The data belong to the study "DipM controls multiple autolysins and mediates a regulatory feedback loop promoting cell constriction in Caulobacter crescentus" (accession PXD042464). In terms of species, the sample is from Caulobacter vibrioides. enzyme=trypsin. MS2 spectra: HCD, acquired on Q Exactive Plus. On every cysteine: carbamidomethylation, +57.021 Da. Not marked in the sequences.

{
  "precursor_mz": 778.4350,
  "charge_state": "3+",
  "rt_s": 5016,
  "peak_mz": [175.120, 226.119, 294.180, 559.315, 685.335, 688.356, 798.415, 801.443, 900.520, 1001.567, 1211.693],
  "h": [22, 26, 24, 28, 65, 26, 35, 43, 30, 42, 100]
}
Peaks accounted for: 175.12 [y1 +R]; 559.32 [y5]; 688.36 [y6 +E]; 801.44 [y7 +L]; 900.52 [y8 +V]; 1001.57 [y9 +T]; 1211.69 [y11 +PL]; 685.34 [b6]; 798.42 [b7 +L]; 226.12 [int. GPA]
Top hit: FHDTALLVGPAPLTVLEGVLDR (prob. 90%)
Modifications: none | Error: +1.8 ppm | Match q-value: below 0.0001 | Protein: DUF885 domain-containing protein (CCNA_03148, A0A0H3CAV8) | Protein positions: 573-594 | Observed mass: 2332.283 Da | Residues whose order the peaks leave open: F1-L6, V8-A11, P12-L13, G18-D21